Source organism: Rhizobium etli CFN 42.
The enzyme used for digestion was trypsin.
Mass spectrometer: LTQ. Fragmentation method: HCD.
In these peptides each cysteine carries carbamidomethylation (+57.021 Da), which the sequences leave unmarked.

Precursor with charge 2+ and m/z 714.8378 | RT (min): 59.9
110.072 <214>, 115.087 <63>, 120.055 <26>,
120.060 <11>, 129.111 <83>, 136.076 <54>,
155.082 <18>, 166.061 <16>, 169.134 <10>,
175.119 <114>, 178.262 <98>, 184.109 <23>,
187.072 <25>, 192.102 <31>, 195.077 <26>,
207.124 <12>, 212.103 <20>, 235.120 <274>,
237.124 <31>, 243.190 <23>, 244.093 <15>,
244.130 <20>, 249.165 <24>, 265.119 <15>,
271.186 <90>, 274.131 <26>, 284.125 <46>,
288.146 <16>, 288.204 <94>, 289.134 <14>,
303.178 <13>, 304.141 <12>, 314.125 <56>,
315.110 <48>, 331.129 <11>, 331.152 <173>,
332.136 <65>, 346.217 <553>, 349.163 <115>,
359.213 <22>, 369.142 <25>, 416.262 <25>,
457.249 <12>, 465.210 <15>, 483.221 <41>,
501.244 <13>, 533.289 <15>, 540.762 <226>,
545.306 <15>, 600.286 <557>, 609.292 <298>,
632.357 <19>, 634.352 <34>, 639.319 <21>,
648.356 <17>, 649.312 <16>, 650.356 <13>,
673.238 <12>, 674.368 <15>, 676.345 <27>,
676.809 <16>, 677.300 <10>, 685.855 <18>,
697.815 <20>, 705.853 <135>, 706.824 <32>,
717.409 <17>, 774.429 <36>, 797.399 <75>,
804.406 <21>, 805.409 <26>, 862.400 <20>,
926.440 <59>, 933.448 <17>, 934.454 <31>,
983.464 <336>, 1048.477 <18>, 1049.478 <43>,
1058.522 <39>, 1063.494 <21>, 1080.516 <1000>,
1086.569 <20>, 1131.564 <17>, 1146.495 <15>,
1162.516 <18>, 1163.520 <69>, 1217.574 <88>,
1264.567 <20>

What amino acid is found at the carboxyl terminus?
Arginine (R).

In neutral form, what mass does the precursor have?
The m/z less the proton mass (1.00728), all multiplied by 2, is 1427.661 Da.

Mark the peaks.
imm(H) = 110.072 | imm(Y) = 136.076 | int PG = 155.082 | y1 = 175.119 | a2 = 184.109 | int GE = 187.072 | b2-NH3 = 195.077 | int PH-CO = 207.124 | b2 = 212.103 | int PH = 235.120 | int YT-CO = 237.124 | int YT = 265.119 | int PGE = 284.125 | y2-NH3 = 289.134 | b3-H2O = 331.152 | b3-NH3 = 332.136 | b3 = 349.163 | y4 = 533.289 | y9++ = 540.762 | y10-H2O++ = 600.286 | y10++ = 609.292 | y6 = 797.399 | y7 = 926.440 | y8 = 983.464 | y9-NH3 = 1063.494 | y9 = 1080.516 | y10 = 1217.574

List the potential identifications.
NPHPGEYTNIMR
Probability correct: 99%

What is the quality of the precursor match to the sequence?
The theoretical m/z is 714.8381, which gives an error of -0.4 ppm.

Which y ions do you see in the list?
y1, y4, y6, y7, y8, y9 and y10.